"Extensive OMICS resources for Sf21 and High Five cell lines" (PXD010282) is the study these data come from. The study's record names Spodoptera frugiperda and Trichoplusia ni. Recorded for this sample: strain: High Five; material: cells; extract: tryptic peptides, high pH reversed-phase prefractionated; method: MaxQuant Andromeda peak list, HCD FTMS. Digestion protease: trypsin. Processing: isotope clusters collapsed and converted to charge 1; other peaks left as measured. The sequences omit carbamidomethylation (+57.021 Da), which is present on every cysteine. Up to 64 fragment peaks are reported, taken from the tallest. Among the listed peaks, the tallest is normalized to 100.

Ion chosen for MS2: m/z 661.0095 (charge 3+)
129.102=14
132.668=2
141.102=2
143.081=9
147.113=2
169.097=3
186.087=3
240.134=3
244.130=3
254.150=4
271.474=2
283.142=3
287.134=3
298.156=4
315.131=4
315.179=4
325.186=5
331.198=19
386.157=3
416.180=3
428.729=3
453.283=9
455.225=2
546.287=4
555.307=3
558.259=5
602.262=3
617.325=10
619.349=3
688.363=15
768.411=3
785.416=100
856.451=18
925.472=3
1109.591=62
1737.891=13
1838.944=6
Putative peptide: AATGQEWKPGVAPAASQPSK
ID confidence: confident
Mods: none; Precursor mass error: +0.1 ppm; From protein: Bifunctional glutamate/proline--tRNA ligase (LOC113498448, A0A7E5W0U1); Protein positions: 925-944; Observed mass: 1980.007 Da; Order not fixed by the main ion series: G4-W7, P9-V11, S16-Q17, P18-S19
Peak annotations: 147.113 -> y1, 331.198 -> y3, 546.287 -> y5, 617.325 -> y6, 688.363 -> y7, 785.416 -> y8, 856.451 -> y9, 428.729 -> y9(2+), 1109.591 -> y12, 555.307 -> y12(2+), 619.349 -> y13(2+), 1737.891 -> y17, 1838.944 -> y18, 143.081 -> b2, 244.130 -> b3, 129.102 -> y1-H2O, 283.142 -> b4-H2O, 141.102 -> int(AP-CO), 169.097 -> int(AP), 186.087 -> int(GQ), 240.134 -> int(APA), 254.150 -> int(PGV), 287.134 -> int(TGQ), 315.131 -> int(GQE), 315.179 -> int(WK), 325.186 -> int(PGVA), 416.180 -> int(TGQE), 455.225 -> int(PAASQ)